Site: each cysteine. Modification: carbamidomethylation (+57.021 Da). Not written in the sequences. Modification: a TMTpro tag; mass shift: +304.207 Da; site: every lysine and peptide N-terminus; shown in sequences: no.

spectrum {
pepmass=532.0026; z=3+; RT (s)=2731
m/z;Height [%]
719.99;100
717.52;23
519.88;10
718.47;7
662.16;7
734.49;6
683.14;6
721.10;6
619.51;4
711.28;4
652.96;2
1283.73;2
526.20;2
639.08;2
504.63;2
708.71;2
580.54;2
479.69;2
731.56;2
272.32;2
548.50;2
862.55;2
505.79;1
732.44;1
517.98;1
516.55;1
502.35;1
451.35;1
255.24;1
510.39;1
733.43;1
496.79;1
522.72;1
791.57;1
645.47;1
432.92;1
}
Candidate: GSVAIASKPR (fairly high)
Modifications: only the fixed ones | Calculated mass: 1592.9859 Da | Matched intensity: 9% | Protein match: Succinyl-CoA:3-ketoacid coenzyme A transferase 1, mitochondrial (Oxct1, Q9D0K2) | Residues: 178-187 | Neutral mass: 1592.986 Da | Peptide ends: one end was not made by the enzyme | Residues the ladder does not order: G1-V3, I5-K8, P9-R10
Fragment matches: 272.32 is y2, 526.20 is prec-18(3+), 548.50 is b3, 619.51 is b4, 652.96 is b8-18(2+), 662.16 is b8(2+)

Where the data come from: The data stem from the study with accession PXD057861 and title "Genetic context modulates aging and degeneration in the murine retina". The origin of the sample is Mus musculus. Digestion: trypsin. Instrument: Orbitrap Eclipse (fragmentation by CID). Fragment masses are of low resolution, good to about 0.5 m/z.